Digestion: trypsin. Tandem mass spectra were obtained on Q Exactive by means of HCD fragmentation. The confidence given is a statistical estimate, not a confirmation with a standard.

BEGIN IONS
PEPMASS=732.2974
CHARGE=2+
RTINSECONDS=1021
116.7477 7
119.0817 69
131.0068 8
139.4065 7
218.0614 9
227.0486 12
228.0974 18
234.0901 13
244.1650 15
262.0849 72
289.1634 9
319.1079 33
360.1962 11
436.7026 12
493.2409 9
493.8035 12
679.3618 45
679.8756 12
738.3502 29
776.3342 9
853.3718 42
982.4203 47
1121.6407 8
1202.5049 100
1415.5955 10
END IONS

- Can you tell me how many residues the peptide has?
  12 residues.

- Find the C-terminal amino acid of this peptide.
  Arginine, i.e. R.

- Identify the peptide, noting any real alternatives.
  {"TC[Carbamidomethyl]GYEDSQYANR": "almost certain, 99%"}

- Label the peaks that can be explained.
  289.16 -> y(2) | 360.20 -> y(3) | 738.35 -> y(6) | 853.37 -> y(7) | 982.42 -> y(8) | 1202.50 -> y(10) | 262.08 -> b(2) | 319.11 -> b(3) | 234.09 -> a(2)

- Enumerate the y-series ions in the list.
  y2, y3, y6, y7, y8 and y10.